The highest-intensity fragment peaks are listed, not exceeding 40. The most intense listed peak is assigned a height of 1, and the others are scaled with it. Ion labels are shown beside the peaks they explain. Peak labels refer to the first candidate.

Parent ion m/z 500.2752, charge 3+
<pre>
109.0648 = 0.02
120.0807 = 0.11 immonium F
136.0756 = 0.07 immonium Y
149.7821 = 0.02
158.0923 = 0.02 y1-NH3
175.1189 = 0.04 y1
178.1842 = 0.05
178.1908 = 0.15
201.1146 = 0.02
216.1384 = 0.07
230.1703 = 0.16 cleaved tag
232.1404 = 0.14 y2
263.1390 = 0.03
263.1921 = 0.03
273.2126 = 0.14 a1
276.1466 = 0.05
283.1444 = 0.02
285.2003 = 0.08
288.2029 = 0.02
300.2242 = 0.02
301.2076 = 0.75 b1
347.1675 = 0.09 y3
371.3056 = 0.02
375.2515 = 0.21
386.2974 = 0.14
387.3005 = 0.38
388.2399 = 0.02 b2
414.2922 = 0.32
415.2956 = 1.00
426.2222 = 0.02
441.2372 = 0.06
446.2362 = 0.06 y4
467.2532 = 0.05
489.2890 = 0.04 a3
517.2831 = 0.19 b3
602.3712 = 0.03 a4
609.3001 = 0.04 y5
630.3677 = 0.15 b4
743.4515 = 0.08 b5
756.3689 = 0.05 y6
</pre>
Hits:
1. [+229.1629]-ASELLFYVN[+0.9840]GR - secure
PTMs: a TMT 6/10/11-plex tag on the N-terminus and deamidation on N9 | Molecular formula: C66[13C]4H108N15[15N]O20 | Calculated mass: 1497.8030 Da | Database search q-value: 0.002 | Observed mass: 1497.804 Da

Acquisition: The sample was prepared from Homo sapiens. Proteins were cut into peptides with trypsin. Which instrument and fragmentation? Q Exactive and HCD.